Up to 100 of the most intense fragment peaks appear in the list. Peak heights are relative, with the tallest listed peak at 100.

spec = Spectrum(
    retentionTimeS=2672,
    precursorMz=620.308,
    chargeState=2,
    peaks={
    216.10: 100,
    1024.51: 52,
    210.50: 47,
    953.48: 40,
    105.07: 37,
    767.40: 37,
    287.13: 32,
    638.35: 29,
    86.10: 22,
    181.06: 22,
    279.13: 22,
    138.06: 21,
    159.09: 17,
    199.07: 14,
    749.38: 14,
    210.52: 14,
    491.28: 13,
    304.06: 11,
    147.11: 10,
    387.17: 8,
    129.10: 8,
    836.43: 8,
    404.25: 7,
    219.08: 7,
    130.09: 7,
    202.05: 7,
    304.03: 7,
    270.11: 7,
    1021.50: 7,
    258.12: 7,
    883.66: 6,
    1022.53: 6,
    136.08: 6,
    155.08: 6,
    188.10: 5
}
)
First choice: SQAWEFSGTVK (90%)
Matched intensity: 62%; Bonds covered: 7 of 10; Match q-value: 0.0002; Precursor neutral mass: 1238.601 Da; Residues whose order the peaks leave open: S1-Q2, G8-V10
Peak identities:
147.11 → y1
404.25 → y4
491.28 → y5
638.35 → y6
767.40 → y7
953.48 → y8
1024.51 → y9
216.10 → b2
287.13 → b3
129.10 → y1-H2O
130.09 → y1-NH3
749.38 → y7-H2O
199.07 → b2-NH3
270.11 → b3-NH3
188.10 → a2
258.12 → internal AW
387.17 → internal AWE
159.09 → imm W

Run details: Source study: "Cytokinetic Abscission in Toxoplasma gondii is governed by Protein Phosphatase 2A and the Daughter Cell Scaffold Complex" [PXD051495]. Sampled organism(s): Toxoplasma gondii. Digested with trypsin. Instrument used: Q Exactive HF.